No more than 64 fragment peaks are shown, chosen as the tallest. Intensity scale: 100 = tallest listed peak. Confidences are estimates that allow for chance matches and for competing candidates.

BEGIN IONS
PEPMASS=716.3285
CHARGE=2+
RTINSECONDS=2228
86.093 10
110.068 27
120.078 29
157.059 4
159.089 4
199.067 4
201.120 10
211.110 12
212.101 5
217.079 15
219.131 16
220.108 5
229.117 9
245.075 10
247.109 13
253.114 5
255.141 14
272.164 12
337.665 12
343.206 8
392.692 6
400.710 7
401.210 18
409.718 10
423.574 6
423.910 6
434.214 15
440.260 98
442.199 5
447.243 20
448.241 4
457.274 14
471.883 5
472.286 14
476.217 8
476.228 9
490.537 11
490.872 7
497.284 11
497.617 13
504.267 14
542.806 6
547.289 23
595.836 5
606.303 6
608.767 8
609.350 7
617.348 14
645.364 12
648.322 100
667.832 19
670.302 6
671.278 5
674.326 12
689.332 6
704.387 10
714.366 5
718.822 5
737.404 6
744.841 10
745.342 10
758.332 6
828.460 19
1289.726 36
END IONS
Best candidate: KSPDGEGSPTWDR
Confidence: 90%
Mods: none; Chemical formula: C60H90N18O23; Calculated mass: 1430.6426 Da; Backbone bonds with an ion: 3 of 12; Species: Cuniculiplasma divulgatum; Neutral mass: 1430.642 Da; Order not fixed by the main ion series: K1-S2, P3-S8, P9-T10, W11-R13
Marked peaks: 476.228 y3+ +WDR; 674.326 y5+ +PT; 608.767 y11++; 758.332 b8+; 159.089 W immonium

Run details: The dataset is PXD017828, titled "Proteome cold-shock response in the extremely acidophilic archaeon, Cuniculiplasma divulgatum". This one is from Cuniculiplasma divulgatum. Recorded for this sample: strain: S5 (JCM 30642T); material: cells; medium: modified DSMZ medium 88. Enzymatic digestion was performed using trypsin.